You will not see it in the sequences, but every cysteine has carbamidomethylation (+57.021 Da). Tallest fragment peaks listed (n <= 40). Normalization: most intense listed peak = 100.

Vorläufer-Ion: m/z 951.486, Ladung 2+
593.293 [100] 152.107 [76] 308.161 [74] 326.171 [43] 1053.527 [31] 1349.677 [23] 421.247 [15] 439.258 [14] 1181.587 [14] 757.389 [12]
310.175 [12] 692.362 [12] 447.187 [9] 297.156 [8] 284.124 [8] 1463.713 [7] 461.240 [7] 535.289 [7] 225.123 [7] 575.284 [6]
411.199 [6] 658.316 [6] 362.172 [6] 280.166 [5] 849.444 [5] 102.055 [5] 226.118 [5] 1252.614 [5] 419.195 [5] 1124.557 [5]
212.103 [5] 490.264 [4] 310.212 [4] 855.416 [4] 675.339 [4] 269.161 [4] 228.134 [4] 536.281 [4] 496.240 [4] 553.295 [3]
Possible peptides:
1) EK(+68.03)INPAGAPTYVPGEYK [99%]
Modifications: crotonylation on K2; Calculated mass: 1900.9571 Da; Share of listed intensity explained: 78%; Bonds covered: 12 of 16; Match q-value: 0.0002; Order taken from the database: E1-K2, P9-T10, G14-E15, Y16-K17
Annotation: 310.175 = y2 | 496.240 = y4 | 593.293 = y5 | 692.362 = y6 | 855.416 = y7 | 1053.527 = y9 | 1124.557 = y10 | 1181.587 = y11 | 1252.614 = y12 | 1349.677 = y13 | 675.339 = y13^2 | 1463.713 = y14 | 326.171 = b2 | 439.258 = b3 | 553.295 = b4 | 849.444 = b8 | 575.284 = y5-H2O | 308.161 = b2-H2O | 421.247 = b3-H2O | 535.289 = b4-H2O | 536.281 = b4-NH3 | 102.055 = a1 | 212.103 = int. NP | 226.118 = int. PAG | 228.134 = int. IN | 284.124 = int. PGE | 297.156 = int. PAGA | 310.212 = int. K(+68.03)I | 362.172 = int. PTY | 447.187 = int. PGEY | 461.240 = int. PTYV

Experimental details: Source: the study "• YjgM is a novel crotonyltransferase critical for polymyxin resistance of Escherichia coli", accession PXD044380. Sampled organism(s): Escherichia coli. Conditions of this sample: material: whole-cell protein; genotype: wild type; extract: crotonyl-lysine peptide enrichment. The proteins had been digested by trypsin. The measurements used Q Exactive as the mass spectrometer and HCD for fragmentation.